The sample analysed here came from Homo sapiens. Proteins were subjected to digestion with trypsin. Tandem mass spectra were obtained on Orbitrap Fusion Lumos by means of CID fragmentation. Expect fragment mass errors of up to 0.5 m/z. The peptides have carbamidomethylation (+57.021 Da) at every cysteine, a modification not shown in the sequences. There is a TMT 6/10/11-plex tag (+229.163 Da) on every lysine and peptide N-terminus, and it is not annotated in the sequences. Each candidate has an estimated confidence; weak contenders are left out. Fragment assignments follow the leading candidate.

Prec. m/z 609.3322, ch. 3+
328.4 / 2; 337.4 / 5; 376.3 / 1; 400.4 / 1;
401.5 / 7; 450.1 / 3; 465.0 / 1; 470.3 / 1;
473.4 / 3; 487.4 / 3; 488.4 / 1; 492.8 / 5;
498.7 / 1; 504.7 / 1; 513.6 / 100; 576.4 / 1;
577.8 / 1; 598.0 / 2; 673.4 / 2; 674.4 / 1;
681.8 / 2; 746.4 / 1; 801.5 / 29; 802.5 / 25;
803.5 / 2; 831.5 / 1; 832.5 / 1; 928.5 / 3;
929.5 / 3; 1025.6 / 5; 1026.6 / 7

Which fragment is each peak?
337.4  b4++
487.4  b3
488.4  b3 iso1
513.6  y9++
673.4  b4
674.4  b4 iso1
801.5  b5
928.5  y8
1025.6  y9

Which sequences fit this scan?
GLSWQPPPYTPTPR 99%